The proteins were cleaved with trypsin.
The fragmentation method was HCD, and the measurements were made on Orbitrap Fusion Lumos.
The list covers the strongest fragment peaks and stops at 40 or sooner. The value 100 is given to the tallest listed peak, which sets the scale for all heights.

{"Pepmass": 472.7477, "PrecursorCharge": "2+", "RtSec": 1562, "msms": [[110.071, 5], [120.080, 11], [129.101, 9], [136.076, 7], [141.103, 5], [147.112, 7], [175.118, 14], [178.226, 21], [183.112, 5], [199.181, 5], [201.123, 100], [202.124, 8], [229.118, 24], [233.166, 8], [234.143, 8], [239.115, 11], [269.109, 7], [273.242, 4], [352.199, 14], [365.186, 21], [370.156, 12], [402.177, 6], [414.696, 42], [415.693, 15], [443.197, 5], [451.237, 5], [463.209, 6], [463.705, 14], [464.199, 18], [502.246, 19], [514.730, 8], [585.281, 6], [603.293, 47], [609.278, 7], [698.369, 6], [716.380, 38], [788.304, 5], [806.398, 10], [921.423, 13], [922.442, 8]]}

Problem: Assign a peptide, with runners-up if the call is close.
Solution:
* DLITHMSK, high, 99%

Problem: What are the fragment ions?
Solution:
201.12 a2
603.29 y5
716.38 y6
229.12 b2
365.19 y3
502.25 y4
352.20 internal-ITH
370.16 internal-THM
239.12 internal-TH
129.10 y1-18
202.12 a2+i
234.14 y2
147.11 y1
269.11 internal-HM
698.37 y6-18
585.28 y5-18
110.07 Imm-H

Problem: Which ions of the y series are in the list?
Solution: y1, y2, y3, y4, y5 and y6.